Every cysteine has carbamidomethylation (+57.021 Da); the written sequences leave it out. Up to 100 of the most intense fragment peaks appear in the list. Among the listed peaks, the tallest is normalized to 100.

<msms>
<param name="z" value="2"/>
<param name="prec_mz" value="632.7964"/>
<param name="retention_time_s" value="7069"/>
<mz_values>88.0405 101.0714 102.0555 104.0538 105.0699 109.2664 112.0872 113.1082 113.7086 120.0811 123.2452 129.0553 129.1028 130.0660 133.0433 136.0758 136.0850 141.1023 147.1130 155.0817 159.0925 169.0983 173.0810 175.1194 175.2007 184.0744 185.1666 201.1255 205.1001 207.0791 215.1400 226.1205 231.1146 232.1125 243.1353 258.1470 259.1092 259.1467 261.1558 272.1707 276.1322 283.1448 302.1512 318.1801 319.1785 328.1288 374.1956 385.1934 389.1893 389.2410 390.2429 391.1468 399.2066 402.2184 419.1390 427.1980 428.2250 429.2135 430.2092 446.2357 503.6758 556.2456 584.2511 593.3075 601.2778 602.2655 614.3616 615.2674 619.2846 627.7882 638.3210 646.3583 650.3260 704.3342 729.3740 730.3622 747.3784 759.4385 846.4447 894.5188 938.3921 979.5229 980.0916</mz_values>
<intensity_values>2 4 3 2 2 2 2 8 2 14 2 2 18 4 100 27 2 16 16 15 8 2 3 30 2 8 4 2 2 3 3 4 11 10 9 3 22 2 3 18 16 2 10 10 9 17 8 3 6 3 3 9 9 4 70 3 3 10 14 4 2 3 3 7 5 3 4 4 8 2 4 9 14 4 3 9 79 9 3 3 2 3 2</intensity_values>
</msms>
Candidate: [Gln->pyro-Glu]-QFCVPGFQGNK
Chance of being right: 99%
Elemental formula: C57H81N15O16S; Calculated mass: 1263.5706 Da; Precursor error: +6.0 ppm; Matched intensity: 57%; Bonds covered: 9 of 10; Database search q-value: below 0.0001; Protein's organism: Felis catus; Residues the ladder does not order: Q1-F2
Annotated peaks: immonium Q at 101.0714, immonium F at 120.0811, y1-H2O+ at 129.1028, immonium C(cam) at 133.0433, y1+ at 147.1130, a2+ at 231.1146, b2+ at 259.1092, y2+ at 261.1558, internal PGF at 302.1512, y3+ at 318.1801, y7++ at 374.1956, a3+ at 391.1468, b3+ at 419.1390, y4-H2O+ at 428.2250, y4-NH3+ at 429.2135, internal PGFQ at 430.2092, y4+ at 446.2357, y5+ at 593.3075, internal PGFQGN at 601.2778, b5+ at 615.2674, y6+ at 650.3260, y7-NH3+ at 730.3622, y7+ at 747.3784, y8+ at 846.4447

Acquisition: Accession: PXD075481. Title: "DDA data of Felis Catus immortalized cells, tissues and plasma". Species of origin: Felis catus. Recorded for this sample: material: brain tissue; health: healthy. Cleavage enzyme: trypsin. The instrument was Q Exactive HF, and the fragmentation method was HCD.